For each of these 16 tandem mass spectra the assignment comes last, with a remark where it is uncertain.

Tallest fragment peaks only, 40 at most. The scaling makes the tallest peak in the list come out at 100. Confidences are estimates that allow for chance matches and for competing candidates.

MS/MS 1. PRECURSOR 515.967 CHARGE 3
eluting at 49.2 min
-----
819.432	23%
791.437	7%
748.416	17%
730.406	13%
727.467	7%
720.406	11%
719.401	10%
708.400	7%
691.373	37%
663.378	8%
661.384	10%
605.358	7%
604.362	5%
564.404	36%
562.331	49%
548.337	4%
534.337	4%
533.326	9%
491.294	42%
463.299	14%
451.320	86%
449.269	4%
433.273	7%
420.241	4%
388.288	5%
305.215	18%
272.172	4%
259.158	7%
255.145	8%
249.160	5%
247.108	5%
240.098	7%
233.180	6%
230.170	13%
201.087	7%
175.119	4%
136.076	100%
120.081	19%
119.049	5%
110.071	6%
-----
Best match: (tmtpro)-WAEQYLK(tmtpro) (near certain)
Source protein: Endoplasmic reticulum resident protein 29 (ERP29, P30040)
Precursor neutral mass: 1544.879 Da
Ions assigned:
-----
819.432	23% [b4]
791.437	7% [a4]
748.416	17% [none]
730.406	13% [none]
727.467	7% [y3]
720.406	11% [none]
719.401	10% [none]
708.400	7% [none]
691.373	37% [b3]
663.378	8% [a3]
661.384	10% [none]
605.358	7% [none]
604.362	5% [none]
564.404	36% [y2]
562.331	49% [b2]
548.337	4% [none]
534.337	4% [a2]
533.326	9% [none]
491.294	42% [b1]
463.299	14% [a1]
451.320	86% [y1]
449.269	4% [none]
433.273	7% [none]
420.241	4% [none]
388.288	5% [none]
305.215	18% [cleaved tag]
272.172	4% [none]
259.158	7% [none]
255.145	8% [none]
249.160	5% [none]
247.108	5% [none]
240.098	7% [none]
233.180	6% [none]
230.170	13% [none]
201.087	7% [int. AE]
175.119	4% [none]
136.076	100% [immonium Y]
120.081	19% [none]
119.049	5% [none]
110.071	6% [none]
-----

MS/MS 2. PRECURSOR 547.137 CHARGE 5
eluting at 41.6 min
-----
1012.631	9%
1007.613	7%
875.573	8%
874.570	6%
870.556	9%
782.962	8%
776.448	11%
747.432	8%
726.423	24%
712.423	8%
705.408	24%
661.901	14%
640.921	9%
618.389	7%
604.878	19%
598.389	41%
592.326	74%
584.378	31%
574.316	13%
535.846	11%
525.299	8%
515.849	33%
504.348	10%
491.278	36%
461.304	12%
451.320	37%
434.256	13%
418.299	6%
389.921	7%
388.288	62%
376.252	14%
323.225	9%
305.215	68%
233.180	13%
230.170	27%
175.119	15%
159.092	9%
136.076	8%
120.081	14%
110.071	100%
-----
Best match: (tmtpro)-ADTIAK(tmtpro)NELHK(tmtpro)FK(tmtpro) (near certain)
Source protein: Septin-11 (SEPTIN11, Q9NVA2)
Precursor neutral mass: 2730.649 Da
Ions assigned:
-----
1012.631	9% [none]
1007.613	7% [none]
875.573	8% [none]
874.570	6% [none]
870.556	9% [none]
782.962	8% [b9++]
776.448	11% [b5]
747.432	8% [int. AK(tmtpro)NE]
726.423	24% [b8++]
712.423	8% [none]
705.408	24% [b4]
661.901	14% [b7++]
640.921	9% [y5++]
618.389	7% [int. AK(tmtpro)N]
604.878	19% [b6++]
598.389	41% [y2]
592.326	74% [b3]
584.378	31% [y4++]
574.316	13% [b3-H2O]
535.846	11% [none]
525.299	8% [none]
515.849	33% [y3++]
504.348	10% [int. AK(tmtpro)]
491.278	36% [b2]
461.304	12% [none]
451.320	37% [y1]
434.256	13% [none]
418.299	6% [none]
389.921	7% [y4+++]
388.288	62% [none]
376.252	14% [b1]
323.225	9% [none]
305.215	68% [cleaved tag]
233.180	13% [none]
230.170	27% [none]
175.119	15% [none]
159.092	9% [none]
136.076	8% [none]
120.081	14% [immonium F]
110.071	100% [immonium H]
-----

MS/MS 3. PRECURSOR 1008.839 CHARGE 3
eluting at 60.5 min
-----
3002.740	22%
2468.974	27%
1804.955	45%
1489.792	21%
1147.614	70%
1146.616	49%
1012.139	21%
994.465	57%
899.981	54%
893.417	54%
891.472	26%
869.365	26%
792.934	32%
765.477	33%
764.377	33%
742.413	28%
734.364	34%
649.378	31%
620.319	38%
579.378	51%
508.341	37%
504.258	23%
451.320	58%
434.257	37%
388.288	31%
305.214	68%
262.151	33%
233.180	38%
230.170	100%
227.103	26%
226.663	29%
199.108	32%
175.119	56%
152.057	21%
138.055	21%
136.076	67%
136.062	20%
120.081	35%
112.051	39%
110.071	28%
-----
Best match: (tmtpro)-EADGSETPEPFAAEAK(tmtpro)FFTESR (very likely)
Source protein: Staphylococcal nuclease domain-containing protein 1 (SND1, Q7KZF4)
Precursor neutral mass: 3023.495 Da
Ions assigned:
-----
3002.740	22% [none]
2468.974	27% [none]
1804.955	45% [y13]
1489.792	21% [y10]
1147.614	70% [none]
1146.616	49% [none]
1012.139	21% [none]
994.465	57% [b7]
899.981	54% [none]
893.417	54% [b6]
891.472	26% [none]
869.365	26% [none]
792.934	32% [none]
765.477	33% [none]
764.377	33% [b5]
742.413	28% [none]
734.364	34% [none]
649.378	31% [none]
620.319	38% [b3]
579.378	51% [none]
508.341	37% [none]
504.258	23% [none]
451.320	58% [none]
434.257	37% [b1]
388.288	31% [none]
305.214	68% [cleaved tag]
262.151	33% [y2]
233.180	38% [none]
230.170	100% [none]
227.103	26% [none]
226.663	29% [none]
199.108	32% [none]
175.119	56% [y1]
152.057	21% [none]
138.055	21% [none]
136.076	67% [none]
136.062	20% [none]
120.081	35% [immonium F]
112.051	39% [none]
110.071	28% [none]
-----

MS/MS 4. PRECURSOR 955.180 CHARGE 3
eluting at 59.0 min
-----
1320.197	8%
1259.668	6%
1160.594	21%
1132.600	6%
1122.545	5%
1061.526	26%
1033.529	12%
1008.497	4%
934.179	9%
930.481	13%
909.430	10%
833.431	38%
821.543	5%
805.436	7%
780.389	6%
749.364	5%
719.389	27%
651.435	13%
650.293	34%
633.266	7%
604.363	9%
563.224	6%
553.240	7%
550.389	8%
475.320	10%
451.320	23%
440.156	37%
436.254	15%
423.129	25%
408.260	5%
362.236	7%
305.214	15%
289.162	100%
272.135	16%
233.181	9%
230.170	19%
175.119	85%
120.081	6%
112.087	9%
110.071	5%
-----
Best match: (tmtpro)-MSQEEVNVFRLEM(ox)EGITVK(tmtpro) (very likely)
Source protein: Probable ATP-dependent RNA helicase DDX46 (DDX46, Q7L014)
Precursor neutral mass: 2862.518 Da
Ions assigned:
-----
1320.197	8% [none]
1259.668	6% [none]
1160.594	21% [none]
1132.600	6% [none]
1122.545	5% [b7]
1061.526	26% [none]
1033.529	12% [none]
1008.497	4% [b6]
934.179	9% [none]
930.481	13% [none]
909.430	10% [b5]
833.431	38% [none]
821.543	5% [y5]
805.436	7% [none]
780.389	6% [b4]
749.364	5% [none]
719.389	27% [none]
651.435	13% [y3]
650.293	34% [none]
633.266	7% [none]
604.363	9% [none]
563.224	6% [none]
553.240	7% [none]
550.389	8% [y2]
475.320	10% [none]
451.320	23% [y1]
440.156	37% [none]
436.254	15% [b1]
423.129	25% [none]
408.260	5% [a1]
362.236	7% [none]
305.214	15% [cleaved tag]
289.162	100% [none]
272.135	16% [none]
233.181	9% [none]
230.170	19% [none]
175.119	85% [none]
120.081	6% [immonium F]
112.087	9% [immonium R-NH3]
110.071	5% [none]
-----

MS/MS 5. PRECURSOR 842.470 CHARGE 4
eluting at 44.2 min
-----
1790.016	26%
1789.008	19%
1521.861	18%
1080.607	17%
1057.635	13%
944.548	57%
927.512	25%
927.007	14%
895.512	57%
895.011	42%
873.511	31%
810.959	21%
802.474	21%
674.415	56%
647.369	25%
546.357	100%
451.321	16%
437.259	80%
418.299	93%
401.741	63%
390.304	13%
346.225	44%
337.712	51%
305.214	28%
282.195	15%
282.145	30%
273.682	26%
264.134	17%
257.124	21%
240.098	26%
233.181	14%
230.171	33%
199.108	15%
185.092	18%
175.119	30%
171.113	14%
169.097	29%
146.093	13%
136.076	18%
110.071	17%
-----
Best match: (tmtpro)-LQQQAALSPTTAPAVSSVSK(tmtpro)QETIM(ox)R (very likely)
Source protein: Transcriptional repressor p66-beta (GATAD2B, Q8WXI9)
Precursor neutral mass: 3365.851 Da
Ions assigned:
-----
1790.016	26% [y14-CH4SO iso1]
1789.008	19% [y14-CH4SO]
1521.861	18% [y11-CH4SO]
1080.607	17% [none]
1057.635	13% [b7]
944.548	57% [b6]
927.512	25% [y14++ iso1]
927.007	14% [y14++]
895.512	57% [y14-CH4SO++ iso1]
895.011	42% [y14-CH4SO++]
873.511	31% [b5]
810.959	21% [none]
802.474	21% [b4]
674.415	56% [b3]
647.369	25% [none]
546.357	100% [b2]
451.321	16% [none]
437.259	80% [none]
418.299	93% [b1]
401.741	63% [none]
390.304	13% [a1]
346.225	44% [none]
337.712	51% [none]
305.214	28% [cleaved tag]
282.195	15% [none]
282.145	30% [none]
273.682	26% [none]
264.134	17% [none]
257.124	21% [none]
240.098	26% [none]
233.181	14% [none]
230.171	33% [none]
199.108	15% [none]
185.092	18% [none]
175.119	30% [y1]
171.113	14% [none]
169.097	29% [none]
146.093	13% [none]
136.076	18% [none]
110.071	17% [none]
-----

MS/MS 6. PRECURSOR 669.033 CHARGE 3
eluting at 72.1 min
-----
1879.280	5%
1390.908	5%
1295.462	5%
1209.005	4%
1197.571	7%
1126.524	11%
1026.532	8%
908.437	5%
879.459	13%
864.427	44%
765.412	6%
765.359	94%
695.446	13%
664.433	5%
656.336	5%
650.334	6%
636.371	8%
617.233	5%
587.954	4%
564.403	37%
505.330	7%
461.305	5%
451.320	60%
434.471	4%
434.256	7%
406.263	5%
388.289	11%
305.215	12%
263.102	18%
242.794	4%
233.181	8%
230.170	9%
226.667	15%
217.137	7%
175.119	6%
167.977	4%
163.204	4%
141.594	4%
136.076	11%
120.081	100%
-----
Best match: (tmtpro)-ETDDVFDALMLK(tmtpro) (near certain)
Source protein: Grainyhead-like protein 2 homolog (GRHL2, Q6ISB3)
Precursor neutral mass: 2004.077 Da
Ions assigned:
-----
1879.280	5% [none]
1390.908	5% [none]
1295.462	5% [none]
1209.005	4% [none]
1197.571	7% [b8]
1126.524	11% [b7]
1026.532	8% [none]
908.437	5% [none]
879.459	13% [none]
864.427	44% [b5]
765.412	6% [none]
765.359	94% [b4]
695.446	13% [y3]
664.433	5% [none]
656.336	5% [none]
650.334	6% [b3]
636.371	8% [none]
617.233	5% [none]
587.954	4% [none]
564.403	37% [y2]
505.330	7% [none]
461.305	5% [none]
451.320	60% [y1]
434.471	4% [none]
434.256	7% [b1]
406.263	5% [a1]
388.289	11% [none]
305.215	12% [cleaved tag]
263.102	18% [int. FD]
242.794	4% [none]
233.181	8% [none]
230.170	9% [none]
226.667	15% [none]
217.137	7% [none]
175.119	6% [none]
167.977	4% [none]
163.204	4% [none]
141.594	4% [none]
136.076	11% [none]
120.081	100% [immonium F]
-----

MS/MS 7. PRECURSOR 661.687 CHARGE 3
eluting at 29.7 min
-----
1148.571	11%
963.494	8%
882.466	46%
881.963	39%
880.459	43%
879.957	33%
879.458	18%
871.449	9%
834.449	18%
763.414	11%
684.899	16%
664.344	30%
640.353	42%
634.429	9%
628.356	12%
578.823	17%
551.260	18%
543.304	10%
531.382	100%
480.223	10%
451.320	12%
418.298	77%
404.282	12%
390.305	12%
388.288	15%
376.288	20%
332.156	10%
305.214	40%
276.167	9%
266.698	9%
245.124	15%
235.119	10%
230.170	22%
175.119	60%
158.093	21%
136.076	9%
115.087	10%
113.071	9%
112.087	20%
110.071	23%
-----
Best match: (tmtpro)-VRM(ox)QGQEAVLAMSSR (near certain)
Source protein: Splicing factor 3B subunit 3 (SF3B3, Q15393)
Precursor neutral mass: 1982.039 Da
Ions assigned:
-----
1148.571	11% [y11]
963.494	8% [y9]
882.466	46% [none]
881.963	39% [none]
880.459	43% [none]
879.957	33% [none]
879.458	18% [none]
871.449	9% [none]
834.449	18% [y8]
763.414	11% [y7]
684.899	16% [none]
664.344	30% [y6]
640.353	42% [precursor-CH4SO+++]
634.429	9% [none]
628.356	12% [none]
578.823	17% [none]
551.260	18% [y5]
543.304	10% [none]
531.382	100% [none]
480.223	10% [y4]
451.320	12% [none]
418.298	77% [none]
404.282	12% [b1]
390.305	12% [none]
388.288	15% [none]
376.288	20% [a1]
332.156	10% [y3-NH3]
305.214	40% [cleaved tag]
276.167	9% [none]
266.698	9% [none]
245.124	15% [y2-NH3]
235.119	10% [none]
230.170	22% [none]
175.119	60% [y1]
158.093	21% [y1-NH3]
136.076	9% [none]
115.087	10% [none]
113.071	9% [none]
112.087	20% [immonium R-NH3]
110.071	23% [none]
-----

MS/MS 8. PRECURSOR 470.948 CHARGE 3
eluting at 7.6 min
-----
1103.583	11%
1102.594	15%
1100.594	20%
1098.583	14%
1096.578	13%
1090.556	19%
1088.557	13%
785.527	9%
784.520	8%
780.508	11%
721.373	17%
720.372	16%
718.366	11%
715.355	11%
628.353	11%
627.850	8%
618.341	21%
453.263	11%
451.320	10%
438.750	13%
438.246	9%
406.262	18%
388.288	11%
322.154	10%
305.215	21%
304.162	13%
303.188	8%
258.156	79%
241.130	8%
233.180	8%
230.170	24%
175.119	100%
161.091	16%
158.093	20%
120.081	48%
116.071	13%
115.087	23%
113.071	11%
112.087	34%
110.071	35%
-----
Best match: (tmtpro)-AK(tmtpro)NNAER (very likely)
Source protein: Small ribosomal subunit protein mS39 (PTCD3, Q96EY7)
Precursor neutral mass: 1409.822 Da
Ions assigned:
-----
1103.583	11% [none]
1102.594	15% [none]
1100.594	20% [none]
1098.583	14% [none]
1096.578	13% [none]
1090.556	19% [none]
1088.557	13% [none]
785.527	9% [none]
784.520	8% [none]
780.508	11% [none]
721.373	17% [none]
720.372	16% [none]
718.366	11% [none]
715.355	11% [none]
628.353	11% [none]
627.850	8% [none]
618.341	21% [none]
453.263	11% [none]
451.320	10% [none]
438.750	13% [none]
438.246	9% [none]
406.262	18% [none]
388.288	11% [none]
322.154	10% [none]
305.215	21% [cleaved tag]
304.162	13% [y2]
303.188	8% [none]
258.156	79% [none]
241.130	8% [none]
233.180	8% [none]
230.170	24% [none]
175.119	100% [y1]
161.091	16% [none]
158.093	20% [y1-NH3]
120.081	48% [none]
116.071	13% [none]
115.087	23% [none]
113.071	11% [none]
112.087	34% [immonium R-NH3]
110.071	35% [none]
-----

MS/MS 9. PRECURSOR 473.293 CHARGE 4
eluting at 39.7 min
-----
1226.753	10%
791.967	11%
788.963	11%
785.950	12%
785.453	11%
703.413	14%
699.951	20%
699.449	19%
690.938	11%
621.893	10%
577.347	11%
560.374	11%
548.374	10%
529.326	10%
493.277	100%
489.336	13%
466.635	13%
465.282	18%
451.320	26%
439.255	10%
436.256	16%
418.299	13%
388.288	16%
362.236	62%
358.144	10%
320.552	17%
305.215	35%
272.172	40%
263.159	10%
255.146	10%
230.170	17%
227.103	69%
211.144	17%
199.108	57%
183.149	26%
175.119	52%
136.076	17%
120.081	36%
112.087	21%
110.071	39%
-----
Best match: (tmtpro)-GMPLLDK(tmtpro)VRPR (near certain)
Source protein: Conserved oligomeric Golgi complex subunit 2 (COG2, Q14746)
Precursor neutral mass: 1889.143 Da
Ions assigned:
-----
1226.753	10% [none]
791.967	11% [none]
788.963	11% [none]
785.950	12% [none]
785.453	11% [none]
703.413	14% [b4]
699.951	20% [y9++ iso1]
699.449	19% [y9++]
690.938	11% [y9-NH3++]
621.893	10% [none]
577.347	11% [none]
560.374	11% [none]
548.374	10% [none]
529.326	10% [y6-NH3++]
493.277	100% [b2]
489.336	13% [none]
466.635	13% [y9+++]
465.282	18% [a2]
451.320	26% [none]
439.255	10% [int. PLLD]
436.256	16% [none]
418.299	13% [none]
388.288	16% [none]
362.236	62% [b1]
358.144	10% [none]
320.552	17% [y5+++]
305.215	35% [cleaved tag]
272.172	40% [y2]
263.159	10% [none]
255.146	10% [y2-NH3]
230.170	17% [none]
227.103	69% [none]
211.144	17% [none]
199.108	57% [none]
183.149	26% [none]
175.119	52% [y1]
136.076	17% [none]
120.081	36% [none]
112.087	21% [immonium R-NH3]
110.071	39% [none]
-----

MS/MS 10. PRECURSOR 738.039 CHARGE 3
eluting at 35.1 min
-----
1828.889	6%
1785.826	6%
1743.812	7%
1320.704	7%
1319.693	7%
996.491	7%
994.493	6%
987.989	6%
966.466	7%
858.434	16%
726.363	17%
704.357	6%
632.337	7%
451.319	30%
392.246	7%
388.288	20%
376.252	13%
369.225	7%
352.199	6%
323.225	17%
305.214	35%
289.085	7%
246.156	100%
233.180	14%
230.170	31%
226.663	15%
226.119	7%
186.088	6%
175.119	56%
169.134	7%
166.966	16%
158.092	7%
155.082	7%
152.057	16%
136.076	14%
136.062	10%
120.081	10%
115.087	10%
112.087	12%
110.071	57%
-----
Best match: (tmtpro)-SM(ox)DNMTVRVPETVADAR (toss-up); else (tmtpro)-SMDNM(ox)TVRVPETVADAR (toss-up)
Source protein: Adrenodoxin, mitochondrial (FDX1, P10109)
Precursor neutral mass: 2211.095 Da
Ions assigned, taking the likeliest candidate:
-----
1828.889	6% [none]
1785.826	6% [none]
1743.812	7% [none]
1320.704	7% [none]
1319.693	7% [none]
996.491	7% [none]
994.493	6% [none]
987.989	6% [none]
966.466	7% [none]
858.434	16% [y8]
726.363	17% [b10++]
704.357	6% [b4-CH4SO]
632.337	7% [y6]
451.319	30% [none]
392.246	7% [b1]
388.288	20% [none]
376.252	13% [none]
369.225	7% [none]
352.199	6% [none]
323.225	17% [none]
305.214	35% [cleaved tag]
289.085	7% [none]
246.156	100% [y2]
233.180	14% [none]
230.170	31% [none]
226.663	15% [none]
226.119	7% [none]
186.088	6% [none]
175.119	56% [y1]
169.134	7% [none]
166.966	16% [none]
158.092	7% [y1-NH3]
155.082	7% [none]
152.057	16% [none]
136.076	14% [none]
136.062	10% [none]
120.081	10% [none]
115.087	10% [none]
112.087	12% [immonium R-NH3]
110.071	57% [none]
-----

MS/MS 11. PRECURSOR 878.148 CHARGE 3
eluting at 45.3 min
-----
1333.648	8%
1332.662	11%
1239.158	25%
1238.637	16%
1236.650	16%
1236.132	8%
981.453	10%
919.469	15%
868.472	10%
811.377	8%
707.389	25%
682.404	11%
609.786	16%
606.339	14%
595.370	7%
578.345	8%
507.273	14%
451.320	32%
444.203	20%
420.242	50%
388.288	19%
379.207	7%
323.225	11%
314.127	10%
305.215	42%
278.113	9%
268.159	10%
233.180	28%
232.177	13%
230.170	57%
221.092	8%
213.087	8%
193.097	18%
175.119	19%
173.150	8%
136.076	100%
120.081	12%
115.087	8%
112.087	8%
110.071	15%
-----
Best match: (ac)-ACARPLISVYSEK(tmtpro)GESSGK(tmtpro) (very likely)
Source protein: Large ribosomal subunit protein uL4 (RPL4, P36578)
Precursor neutral mass: 2631.422 Da
Ions assigned:
-----
1333.648	8% [none]
1332.662	11% [b12]
1239.158	25% [none]
1238.637	16% [none]
1236.650	16% [none]
1236.132	8% [none]
981.453	10% [none]
919.469	15% [none]
868.472	10% [y6]
811.377	8% [none]
707.389	25% [none]
682.404	11% [y4]
609.786	16% [none]
606.339	14% [none]
595.370	7% [y3]
578.345	8% [y3-NH3]
507.273	14% [none]
451.320	32% [y1]
444.203	20% [b4]
420.242	50% [none]
388.288	19% [none]
379.207	7% [none]
323.225	11% [none]
314.127	10% [none]
305.215	42% [cleaved tag]
278.113	9% [none]
268.159	10% [none]
233.180	28% [none]
232.177	13% [none]
230.170	57% [none]
221.092	8% [none]
213.087	8% [none]
193.097	18% [none]
175.119	19% [none]
173.150	8% [none]
136.076	100% [immonium Y]
120.081	12% [none]
115.087	8% [none]
112.087	8% [immonium R-NH3]
110.071	15% [none]
-----

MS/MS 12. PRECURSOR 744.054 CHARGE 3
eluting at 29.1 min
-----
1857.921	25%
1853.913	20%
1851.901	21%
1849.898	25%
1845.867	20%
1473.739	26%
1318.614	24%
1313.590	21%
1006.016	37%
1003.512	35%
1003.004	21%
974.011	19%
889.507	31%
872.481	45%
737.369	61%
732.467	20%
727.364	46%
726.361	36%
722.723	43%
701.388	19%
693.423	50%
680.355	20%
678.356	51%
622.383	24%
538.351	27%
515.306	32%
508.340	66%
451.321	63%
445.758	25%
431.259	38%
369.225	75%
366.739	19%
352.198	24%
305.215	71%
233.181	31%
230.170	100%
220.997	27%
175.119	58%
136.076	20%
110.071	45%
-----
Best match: (tmtpro)-LGREEPAMSM(ox)DANGK(tmtpro) (toss-up); else (tmtpro)-LGREEPAM(ox)SMDANGK(tmtpro) (toss-up)
Source protein: Coatomer subunit beta' (COPB2, P35606)
Precursor neutral mass: 2229.140 Da
Ions assigned, taking the likeliest candidate:
-----
1857.921	25% [none]
1853.913	20% [none]
1851.901	21% [none]
1849.898	25% [none]
1845.867	20% [none]
1473.739	26% [b11-CH4SO]
1318.614	24% [none]
1313.590	21% [none]
1006.016	37% [none]
1003.512	35% [none]
1003.004	21% [none]
974.011	19% [none]
889.507	31% [b5]
872.481	45% [b5-NH3]
737.369	61% [none]
732.467	20% [none]
727.364	46% [none]
726.361	36% [none]
722.723	43% [precursor-CH4SO+++]
701.388	19% [none]
693.423	50% [y4]
680.355	20% [none]
678.356	51% [none]
622.383	24% [y3]
538.351	27% [none]
515.306	32% [none]
508.340	66% [y2]
451.321	63% [y1]
445.758	25% [none]
431.259	38% [none]
369.225	75% [none]
366.739	19% [none]
352.198	24% [none]
305.215	71% [cleaved tag]
233.181	31% [none]
230.170	100% [none]
220.997	27% [none]
175.119	58% [none]
136.076	20% [none]
110.071	45% [none]
-----

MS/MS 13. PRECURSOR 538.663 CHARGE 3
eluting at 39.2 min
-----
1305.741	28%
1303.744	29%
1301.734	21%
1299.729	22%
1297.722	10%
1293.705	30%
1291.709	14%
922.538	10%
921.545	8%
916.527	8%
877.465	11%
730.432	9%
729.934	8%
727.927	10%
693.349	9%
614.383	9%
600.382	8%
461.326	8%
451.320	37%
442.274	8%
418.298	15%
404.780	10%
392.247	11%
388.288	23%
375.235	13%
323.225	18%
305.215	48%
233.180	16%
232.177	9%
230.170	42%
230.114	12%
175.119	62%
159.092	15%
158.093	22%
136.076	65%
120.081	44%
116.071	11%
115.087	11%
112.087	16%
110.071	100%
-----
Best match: (tmtpro)-K(tmtpro)ALWFQGR (near certain)
Source protein: Matrin-3 (MATR3, P43243)
Precursor neutral mass: 1612.967 Da
Ions assigned:
-----
1305.741	28% [none]
1303.744	29% [none]
1301.734	21% [none]
1299.729	22% [none]
1297.722	10% [none]
1293.705	30% [none]
1291.709	14% [none]
922.538	10% [none]
921.545	8% [none]
916.527	8% [none]
877.465	11% [y7]
730.432	9% [none]
729.934	8% [none]
727.927	10% [none]
693.349	9% [y5]
614.383	9% [none]
600.382	8% [none]
461.326	8% [b3++]
451.320	37% [none]
442.274	8% [none]
418.298	15% [none]
404.780	10% [b2++]
392.247	11% [none]
388.288	23% [none]
375.235	13% [none]
323.225	18% [none]
305.215	48% [cleaved tag]
233.180	16% [none]
232.177	9% [none]
230.170	42% [none]
230.114	12% [none]
175.119	62% [y1]
159.092	15% [immonium W]
158.093	22% [y1-NH3]
136.076	65% [none]
120.081	44% [immonium F]
116.071	11% [none]
115.087	11% [none]
112.087	16% [immonium R-NH3]
110.071	100% [none]
-----

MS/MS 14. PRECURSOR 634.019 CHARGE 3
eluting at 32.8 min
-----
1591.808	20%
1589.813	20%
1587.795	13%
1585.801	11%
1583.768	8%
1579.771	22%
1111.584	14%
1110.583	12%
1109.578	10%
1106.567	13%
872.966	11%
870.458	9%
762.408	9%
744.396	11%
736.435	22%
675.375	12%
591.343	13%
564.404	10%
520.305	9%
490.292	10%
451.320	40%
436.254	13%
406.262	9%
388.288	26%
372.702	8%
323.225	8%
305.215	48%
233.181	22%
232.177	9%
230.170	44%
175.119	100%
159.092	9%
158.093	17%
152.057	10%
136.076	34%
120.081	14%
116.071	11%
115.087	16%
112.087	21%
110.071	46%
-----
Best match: (tmtpro)-SQAMEELK(tmtpro)AER (very likely)
Source protein: RNA polymerase-associated protein RTF1 homolog (RTF1, Q92541)
Precursor neutral mass: 1899.035 Da
Ions assigned:
-----
1591.808	20% [none]
1589.813	20% [none]
1587.795	13% [none]
1585.801	11% [none]
1583.768	8% [none]
1579.771	22% [none]
1111.584	14% [none]
1110.583	12% [none]
1109.578	10% [none]
1106.567	13% [none]
872.966	11% [none]
870.458	9% [none]
762.408	9% [none]
744.396	11% [none]
736.435	22% [none]
675.375	12% [none]
591.343	13% [b3]
564.404	10% [none]
520.305	9% [b2]
490.292	10% [none]
451.320	40% [none]
436.254	13% [none]
406.262	9% [none]
388.288	26% [none]
372.702	8% [none]
323.225	8% [none]
305.215	48% [cleaved tag]
233.181	22% [none]
232.177	9% [none]
230.170	44% [none]
175.119	100% [y1]
159.092	9% [none]
158.093	17% [y1-NH3]
152.057	10% [none]
136.076	34% [none]
120.081	14% [none]
116.071	11% [none]
115.087	16% [none]
112.087	21% [immonium R-NH3]
110.071	46% [none]
-----

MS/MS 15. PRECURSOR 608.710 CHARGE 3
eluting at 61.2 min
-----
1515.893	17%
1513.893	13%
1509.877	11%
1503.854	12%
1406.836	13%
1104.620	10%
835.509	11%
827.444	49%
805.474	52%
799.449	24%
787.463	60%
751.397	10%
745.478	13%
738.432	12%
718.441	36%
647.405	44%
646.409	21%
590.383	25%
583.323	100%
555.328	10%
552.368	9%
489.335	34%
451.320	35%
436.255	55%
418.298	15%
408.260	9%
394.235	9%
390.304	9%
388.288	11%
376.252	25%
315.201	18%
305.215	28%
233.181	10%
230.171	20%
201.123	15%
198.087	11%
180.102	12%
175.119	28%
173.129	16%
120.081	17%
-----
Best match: (tmtpro)-IVEVLLMK(tmtpro)DR (very likely)
Precursor neutral mass: 1823.108 Da
Ions assigned:
-----
1515.893	17% [none]
1513.893	13% [none]
1509.877	11% [none]
1503.854	12% [none]
1406.836	13% [y9]
1104.620	10% [none]
835.509	11% [none]
827.444	49% [none]
805.474	52% [none]
799.449	24% [none]
787.463	60% [none]
751.397	10% [none]
745.478	13% [b4]
738.432	12% [none]
718.441	36% [none]
647.405	44% [none]
646.409	21% [b3]
590.383	25% [none]
583.323	100% [none]
555.328	10% [none]
552.368	9% [none]
489.335	34% [none]
451.320	35% [none]
436.255	55% [none]
418.298	15% [b1]
408.260	9% [none]
394.235	9% [none]
390.304	9% [a1]
388.288	11% [none]
376.252	25% [none]
315.201	18% [none]
305.215	28% [cleaved tag]
233.181	10% [none]
230.171	20% [none]
201.123	15% [none]
198.087	11% [none]
180.102	12% [none]
175.119	28% [y1]
173.129	16% [none]
120.081	17% [none]
-----

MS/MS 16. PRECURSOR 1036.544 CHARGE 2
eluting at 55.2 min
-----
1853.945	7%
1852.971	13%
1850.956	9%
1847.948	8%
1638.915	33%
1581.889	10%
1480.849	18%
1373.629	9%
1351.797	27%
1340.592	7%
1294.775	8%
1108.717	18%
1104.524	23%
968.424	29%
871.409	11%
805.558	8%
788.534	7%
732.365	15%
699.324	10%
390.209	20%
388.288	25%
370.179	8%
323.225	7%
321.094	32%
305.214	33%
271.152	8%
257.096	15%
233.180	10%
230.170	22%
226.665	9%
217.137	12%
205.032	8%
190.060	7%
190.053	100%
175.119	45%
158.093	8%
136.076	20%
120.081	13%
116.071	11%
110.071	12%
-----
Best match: (ac)-M(ox)MLGTEGGEGFVVK(tmtpro)VR (very likely); else (ac)-MM(ox)LGTEGGEGFVVK(tmtpro)VR (long shot)
Source protein: Heterogeneous nuclear ribonucleoprotein H (HNRNPH1, P31943)
Precursor neutral mass: 2071.073 Da
Ions assigned, taking the likeliest candidate:
-----
1853.945	7% [none]
1852.971	13% [none]
1850.956	9% [none]
1847.948	8% [none]
1638.915	33% [y13]
1581.889	10% [y12]
1480.849	18% [y11]
1373.629	9% [none]
1351.797	27% [y10]
1340.592	7% [none]
1294.775	8% [y9]
1108.717	18% [y7]
1104.524	23% [none]
968.424	29% [none]
871.409	11% [none]
805.558	8% [y4]
788.534	7% [y4-NH3]
732.365	15% [none]
699.324	10% [none]
390.209	20% [none]
388.288	25% [none]
370.179	8% [b3-CH4SO]
323.225	7% [none]
321.094	32% [b2]
305.214	33% [cleaved tag]
271.152	8% [none]
257.096	15% [b2-CH4SO]
233.180	10% [none]
230.170	22% [none]
226.665	9% [none]
217.137	12% [none]
205.032	8% [none]
190.060	7% [none]
190.053	100% [b1]
175.119	45% [y1]
158.093	8% [y1-NH3]
136.076	20% [none]
120.081	13% [immonium F]
116.071	11% [none]
110.071	12% [none]
-----

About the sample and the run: The sample was prepared from Homo sapiens. Sample details: strain: LNCaP; material: nuclear lysate. Proteolysis was carried out with trypsin. Precursors were fragmented using HCD; instrument: Orbitrap Exploris 480.